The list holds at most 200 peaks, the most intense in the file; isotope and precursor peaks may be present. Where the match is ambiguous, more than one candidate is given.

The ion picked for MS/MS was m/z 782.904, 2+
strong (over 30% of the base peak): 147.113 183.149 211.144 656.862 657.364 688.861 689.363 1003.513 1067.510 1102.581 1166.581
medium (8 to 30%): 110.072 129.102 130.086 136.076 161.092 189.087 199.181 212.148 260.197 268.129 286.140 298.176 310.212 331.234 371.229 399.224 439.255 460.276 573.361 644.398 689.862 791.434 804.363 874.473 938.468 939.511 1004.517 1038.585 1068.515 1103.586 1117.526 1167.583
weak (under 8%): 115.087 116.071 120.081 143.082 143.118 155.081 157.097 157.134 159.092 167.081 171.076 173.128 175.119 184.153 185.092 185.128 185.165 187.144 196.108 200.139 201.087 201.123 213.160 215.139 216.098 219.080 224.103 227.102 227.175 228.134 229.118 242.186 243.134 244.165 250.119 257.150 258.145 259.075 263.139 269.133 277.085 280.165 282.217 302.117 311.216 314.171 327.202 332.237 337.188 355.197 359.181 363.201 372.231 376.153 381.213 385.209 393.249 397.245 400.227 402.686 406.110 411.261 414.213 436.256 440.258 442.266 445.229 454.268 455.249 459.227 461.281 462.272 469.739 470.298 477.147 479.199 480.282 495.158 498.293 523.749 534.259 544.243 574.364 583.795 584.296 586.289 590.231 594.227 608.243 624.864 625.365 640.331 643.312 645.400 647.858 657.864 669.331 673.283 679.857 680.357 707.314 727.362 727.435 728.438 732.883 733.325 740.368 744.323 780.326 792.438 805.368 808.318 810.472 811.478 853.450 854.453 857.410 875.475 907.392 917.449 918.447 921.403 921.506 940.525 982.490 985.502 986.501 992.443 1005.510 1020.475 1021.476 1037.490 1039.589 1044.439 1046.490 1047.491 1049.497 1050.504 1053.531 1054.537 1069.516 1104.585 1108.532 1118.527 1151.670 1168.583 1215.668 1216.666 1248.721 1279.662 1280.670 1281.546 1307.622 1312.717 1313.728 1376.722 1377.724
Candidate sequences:
  TSPLVEM[Oxidation]M[Oxidation]AIEAIK (99%)
Share of listed intensity explained: 63%
Backbone bonds with an ion: 12 of 13
From protein: Iron-containing alcohol dehydrogenase (Cthe_0394, A3DCF3)
Observed mass: 1563.793 Da
Labelled peaks: 147.113 [y1], 260.197 [y2], 331.234 [y3], 460.276 [y4], 573.361 [y5], 644.398 [y6], 791.434 [y7], 938.468 [y8], 469.739 [y8++], 1067.510 [y9], 534.259 [y9++], 1166.581 [y10], 583.795 [y10++], 1279.662 [y11], 640.331 [y11++], 1376.722 [y12], 688.861 [y12++], 189.087 [b2], 286.140 [b3], 399.224 [b4], 498.293 [b5], 921.403 [b8], 992.443 [b9], 129.102 [y1-H2O], 130.086 [y1-NH3], 242.186 [y2-H2O], 442.266 [y4-H2O], 727.435 [y7-CH4SO], 874.473 [y8-CH4SO], 1003.513 [y9-CH4SO], 1049.497 [y9-H2O], 1102.581 [y10-CH4SO], 1215.668 [y11-CH4SO], 1312.717 [y12-CH4SO], 656.862 [y12-CH4SO++], 679.857 [y12-H2O++], 171.076 [b2-H2O], 268.129 [b3-H2O], 381.213 [b4-H2O], 480.282 [b5-H2O], 857.410 [b8-CH4SO], 161.092 [a2], 258.145 [a3], 371.229 [a4], 470.298 [a5], 280.165 [int SPL-H2O], 298.176 [int SPL], 310.212 [int PLV], 314.171 [int AIE], 376.153 [int VEM[Oxidation]], 385.209 [int AIEA], 397.245 [int SPLV], 439.255 [int PLVE], 479.199 [int M[Oxidation]M[Oxidation]AI], 495.158 [int EM[Oxidation]M[Oxidation]A], 586.289 [int PLVEM[Oxidation]], 733.325 [int PLVEM[Oxidation]M[Oxidation]], 269.133 [b3-H2O 13C], 311.216 [int PLV 13C], 332.237 [y3 13C], 372.231 [a4 13C], 400.227 [b4 13C], 440.258 [int PLVE 13C], 461.281 [y4 13C], 574.364 [y5 13C], 584.296 [y10++ 13C], 645.400 [y6 13C], 657.364 [y12-CH4SO++ 13C], 657.864 [y12-CH4SO++ 13C2], 680.357 [y12-H2O++ 13C], 689.363 [y12++ 13C], 689.862 [y12++ 13C2], 728.438 [y7-CH4SO 13C], 792.438 [y7 13C], 875.475 [y8-CH4SO 13C], 1004.517 [y9-CH4SO 13C], 1050.504 [y9-H2O 13C], 1068.515 [y9 13C], 1069.516 [y9 13C2], 1103.586 [y10-CH4SO 13C], 1104.585 [y10-CH4SO 13C2], 1167.583 [y10 13C], 1168.583 [y10 13C2], 1216.666 [y11-CH4SO 13C], 1280.670 [y11 13C], 1313.728 [y12-CH4SO 13C], 1377.724 [y12 13C]

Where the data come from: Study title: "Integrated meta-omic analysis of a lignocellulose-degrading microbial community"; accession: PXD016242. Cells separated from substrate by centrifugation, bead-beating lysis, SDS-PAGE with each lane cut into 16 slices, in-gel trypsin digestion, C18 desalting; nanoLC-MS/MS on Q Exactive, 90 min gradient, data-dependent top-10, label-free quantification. Sample conditions: organism: SEM1b microbial consortium (Ruminiclostridium thermocellum, Coprothermobacter proteolyticus, Methanothermobacter thermautotrophicus and others); material: cells from culture; medium: spruce cellulose medium; time: 23 h. Proteins were cut into peptides with trypsin. Run on Q Exactive, fragmented with HCD.